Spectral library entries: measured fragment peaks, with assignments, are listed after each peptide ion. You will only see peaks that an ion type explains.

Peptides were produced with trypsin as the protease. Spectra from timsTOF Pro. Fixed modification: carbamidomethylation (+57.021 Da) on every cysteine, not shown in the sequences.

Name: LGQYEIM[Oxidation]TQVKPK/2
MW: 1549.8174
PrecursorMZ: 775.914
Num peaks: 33
271.172 4 a(3)
299.170 5 b(3)
349.150 6 int GQY
372.258 17 y(3)
390.171 3 int EIM[Oxidation]
406.198 5 int YEI
462.233 5 b(4)
471.324 5 y(4)
476.212 11 int M[Oxidation]TQV
490.229 3 int IM[Oxidation]TQ
563.282 8 a(5)
591.280 6 b(5)
594.837 5 y(10)-CH4SO^2
599.386 6 y(5)
626.834 3 y(10)^2
676.366 5 a(6)
682.419 5 y(6)-H2O
700.432 22 y(6)
704.359 9 b(6)
743.918 15 p-CH4SO^2
783.469 22 y(7)-CH4SO
847.468 9 y(7)
896.550 8 y(8)-CH4SO
960.552 27 y(8)
1025.592 16 y(9)-CH4SO
1071.579 3 y(9)-H2O
1080.504 5 b(9)
1089.598 24 y(9)
1252.653 16 y(10)
1362.700 22 y(11)-H2O
1380.721 22 y(11)
1437.737 23 y(12)
1550.820 100 p
Estimated confidence: 0.99

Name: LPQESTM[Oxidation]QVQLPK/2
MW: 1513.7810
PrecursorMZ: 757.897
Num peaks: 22
244.163 5 y(2)
321.191 3 b(3)-H2O
355.162 5 int PQE
357.246 7 y(3)
442.195 3 int PQES
468.244 4 b(4)
485.306 6 y(4)
555.276 7 b(5)
584.374 4 y(5)
652.830 4 y(11)^2
701.354 53 y(12)^2
795.473 2 y(7)-CH4SO
931.425 4 b(8)
983.547 7 y(9)-CH4SO
1002.489 7 a(9)
1030.485 12 b(9)
1158.560 5 b(10)
1176.593 8 y(10)
1304.644 3 y(11)
1383.688 12 y(12)-H2O
1401.698 100 y(12)
1514.784 42 p
Estimated confidence: 0.99